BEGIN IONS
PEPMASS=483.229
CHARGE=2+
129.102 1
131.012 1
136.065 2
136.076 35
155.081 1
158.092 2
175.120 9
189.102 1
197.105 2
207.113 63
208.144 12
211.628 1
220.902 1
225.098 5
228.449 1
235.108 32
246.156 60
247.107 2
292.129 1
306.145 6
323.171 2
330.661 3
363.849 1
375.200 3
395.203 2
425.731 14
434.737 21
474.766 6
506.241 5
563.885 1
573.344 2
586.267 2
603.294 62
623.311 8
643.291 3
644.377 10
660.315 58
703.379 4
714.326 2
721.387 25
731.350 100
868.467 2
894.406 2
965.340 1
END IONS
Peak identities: 175.12 [y1 +R]; 246.16 [y2 +A]; 375.20 [y3 +E]; 506.24 [y4 +M]; 603.29 [y5 +P]; 660.32 [y6 +G]; 330.66 [y6++]; 731.35 [y7 +A]; 235.11 [b2 +AY]; 306.15 [b3 +A]; 158.09 [y1-NH3]; 586.27 [y5-NH3]; 643.29 [y6-NH3]; 714.33 [y7-NH3]; 207.11 [a2]; 155.08 [internal-GP]; 292.13 [internal-YAG]; 136.08 [Imm-Y]
Candidate sequences:
- AYAGPMEAR (confidence 0.99)
Modifications: none
Calculated mass: 964.4437 Da
Bond coverage: 7 of 8
Observed mass: 964.443 Da
Residues the ladder does not order: A1-Y2

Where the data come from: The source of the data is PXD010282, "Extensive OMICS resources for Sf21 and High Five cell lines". Species listed for the study: Spodoptera frugiperda and Trichoplusia ni. Sample conditions: strain: High Five; material: cells; extract: tryptic peptides, high pH reversed-phase prefractionated; method: MaxQuant Andromeda peak list, HCD FTMS. The digesting enzyme was trypsin. Processing: isotope clusters collapsed and converted to charge 1; other peaks left as measured.